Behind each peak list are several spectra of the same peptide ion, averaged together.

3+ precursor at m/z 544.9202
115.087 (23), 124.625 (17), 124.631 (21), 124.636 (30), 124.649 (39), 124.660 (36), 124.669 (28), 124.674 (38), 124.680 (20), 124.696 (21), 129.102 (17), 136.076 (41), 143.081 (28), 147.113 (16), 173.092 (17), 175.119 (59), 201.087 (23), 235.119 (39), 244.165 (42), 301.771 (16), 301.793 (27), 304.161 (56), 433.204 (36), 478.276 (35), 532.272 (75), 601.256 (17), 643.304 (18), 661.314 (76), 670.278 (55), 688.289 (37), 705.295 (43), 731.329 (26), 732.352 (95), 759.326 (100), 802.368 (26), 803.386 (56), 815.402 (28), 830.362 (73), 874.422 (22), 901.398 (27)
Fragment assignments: 175.119 (y1 +R); 304.161 (y2 +E); 433.204 (y3 +E); 532.272 (y4 +V); 661.314 (y5 +E); 732.352 (y6 +A); 803.386 (y7 +A); 874.422 (y8 +A); 601.256 (b4); 688.289 (b5 +S); 759.326 (b6 +A); 830.362 (b7 +A); 901.398 (b8 +A); 643.304 (y5-18); 670.278 (b5-18); 731.329 (a6); 802.368 (a7); 115.087 (internal-AA-28); 143.081 (internal-AA); 173.092 (internal-AE-28); 201.087 (internal-AE)
Plausible peptides: {"[Carbamidomethyl]-REEESAAAAEVEER": 0.55, "REEE[Carbamidomethyl]SAAAAEVEER": 0.15, "RE[Carbamidomethyl]EESAAAAEVEER": 0.15, "REE[Carbamidomethyl]ESAAAAEVEER": 0.10}
The site of the modification is ambiguous.
Organism: Escherichia coli

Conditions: Origin (species): Escherichia coli. Ion dissociation was performed by HCD.